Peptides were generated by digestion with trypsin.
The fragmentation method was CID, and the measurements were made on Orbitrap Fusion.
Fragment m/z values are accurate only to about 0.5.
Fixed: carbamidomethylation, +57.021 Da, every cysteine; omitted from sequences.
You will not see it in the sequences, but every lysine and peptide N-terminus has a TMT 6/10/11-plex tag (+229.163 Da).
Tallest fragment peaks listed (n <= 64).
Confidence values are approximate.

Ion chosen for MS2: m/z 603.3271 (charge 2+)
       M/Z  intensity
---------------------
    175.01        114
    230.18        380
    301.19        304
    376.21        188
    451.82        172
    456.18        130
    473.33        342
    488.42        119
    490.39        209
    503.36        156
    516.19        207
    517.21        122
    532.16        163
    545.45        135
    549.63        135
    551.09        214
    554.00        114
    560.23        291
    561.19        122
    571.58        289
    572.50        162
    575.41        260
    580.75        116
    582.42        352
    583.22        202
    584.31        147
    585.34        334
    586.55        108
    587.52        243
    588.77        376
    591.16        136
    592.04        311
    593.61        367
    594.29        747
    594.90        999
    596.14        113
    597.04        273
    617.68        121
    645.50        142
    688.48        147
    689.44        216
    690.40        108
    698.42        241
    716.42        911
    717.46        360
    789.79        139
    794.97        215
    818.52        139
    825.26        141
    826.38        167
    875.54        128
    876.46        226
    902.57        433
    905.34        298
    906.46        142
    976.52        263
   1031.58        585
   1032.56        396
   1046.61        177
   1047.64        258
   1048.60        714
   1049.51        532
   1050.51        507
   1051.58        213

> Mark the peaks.
- y1, 175.01
- b1, 301.19
- y3, 490.39
- b3, 516.19
- b4-H2O, 585.34
- parent-H2O++, 594.29
- y5, 690.40
- b5-H2O, 698.42
- b5, 716.42
- b5 isotope, 717.46
- y6, 818.52
- b6, 902.57
- y7, 905.34
- y7 isotope, 906.46
- b7, 1031.58
- b7 isotope, 1032.56

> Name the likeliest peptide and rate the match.
ASQSIWER, very strong

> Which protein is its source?
Protein ELFN1 (ELFN1, P0C7U0), residues 772 to 779.

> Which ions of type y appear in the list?
y1, y3, y5, y6 and y7.